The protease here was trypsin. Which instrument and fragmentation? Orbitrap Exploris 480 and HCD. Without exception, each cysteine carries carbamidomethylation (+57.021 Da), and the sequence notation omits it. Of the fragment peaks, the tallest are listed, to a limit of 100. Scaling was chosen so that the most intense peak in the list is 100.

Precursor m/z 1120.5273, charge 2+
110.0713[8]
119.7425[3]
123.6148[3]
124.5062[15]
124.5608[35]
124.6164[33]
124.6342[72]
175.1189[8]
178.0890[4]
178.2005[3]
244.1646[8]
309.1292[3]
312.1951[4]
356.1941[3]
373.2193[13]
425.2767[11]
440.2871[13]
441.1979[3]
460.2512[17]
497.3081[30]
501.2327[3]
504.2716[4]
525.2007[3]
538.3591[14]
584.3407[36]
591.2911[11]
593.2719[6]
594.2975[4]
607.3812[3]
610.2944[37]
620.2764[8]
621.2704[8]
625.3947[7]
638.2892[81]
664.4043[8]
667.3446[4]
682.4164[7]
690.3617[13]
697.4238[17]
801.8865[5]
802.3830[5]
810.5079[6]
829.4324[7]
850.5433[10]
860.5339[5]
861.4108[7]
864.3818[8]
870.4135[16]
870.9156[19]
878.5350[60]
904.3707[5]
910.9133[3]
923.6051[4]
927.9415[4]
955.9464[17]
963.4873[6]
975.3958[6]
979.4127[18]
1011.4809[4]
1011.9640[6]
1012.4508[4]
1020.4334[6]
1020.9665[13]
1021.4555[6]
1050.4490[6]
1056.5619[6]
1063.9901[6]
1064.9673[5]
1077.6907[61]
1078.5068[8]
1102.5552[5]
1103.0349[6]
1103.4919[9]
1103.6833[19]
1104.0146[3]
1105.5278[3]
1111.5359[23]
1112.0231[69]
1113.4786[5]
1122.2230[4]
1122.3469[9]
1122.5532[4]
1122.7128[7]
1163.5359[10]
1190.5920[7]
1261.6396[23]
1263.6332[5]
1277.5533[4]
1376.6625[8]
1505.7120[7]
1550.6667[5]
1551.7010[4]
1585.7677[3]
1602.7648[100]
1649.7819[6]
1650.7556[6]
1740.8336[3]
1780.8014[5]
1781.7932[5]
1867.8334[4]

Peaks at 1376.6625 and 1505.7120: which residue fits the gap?
It works out to 129.0495, which fits glutamate (E) (residue mass 129.0426).

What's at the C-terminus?
Arginine, written R.

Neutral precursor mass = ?
Mass (neutral) 2239.040 Da, computed as (m/z − 1.00728) × 2.

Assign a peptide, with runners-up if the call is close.
LSEGNHPEDAINCIVMSPTR - near certain, 99%

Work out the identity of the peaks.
[(175.1189, "y1 +R"), (373.2193, "y3 +PT"), (460.2512, "y4 +S"), (591.2911, "y5 +M"), (690.3617, "y6 +V"), (1190.5920, "y10"), (1261.6396, "y11 +A"), (1376.6625, "y12 +D"), (1505.7120, "y13 +E"), (1602.7648, "y14 +P"), (801.8865, "y14²⁺"), (870.4135, "y15²⁺ +H"), (955.9464, "y17²⁺ +GN"), (1063.9901, "y19²⁺ +SE"), (501.2327, "b5"), (638.2892, "b6 +H"), (864.3818, "b8 +PE"), (979.4127, "b9 +D"), (1050.4490, "b10 +A"), (1163.5359, "b11 +I"), (1780.8014, "b16"), (1867.8334, "b17 +S"), (356.1941, "y3-NH3"), (861.4108, "y15-H2O²⁺"), (1011.9640, "y18-NH3²⁺"), (620.2764, "b6-H2O"), (621.2704, "b6-NH3"), (610.2944, "a6"), (1112.0231, "precursor-NH3²⁺"), (309.1292, "internal-GNH"), (110.0713, "imm H"), (802.3830, "y14²⁺+i"), (870.9156, "y15²⁺+i"), (1781.7932, "b16+i")]

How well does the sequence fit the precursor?
The expected m/z is 1120.5254, making the error +1.7 ppm.

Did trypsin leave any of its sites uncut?
No site was missed.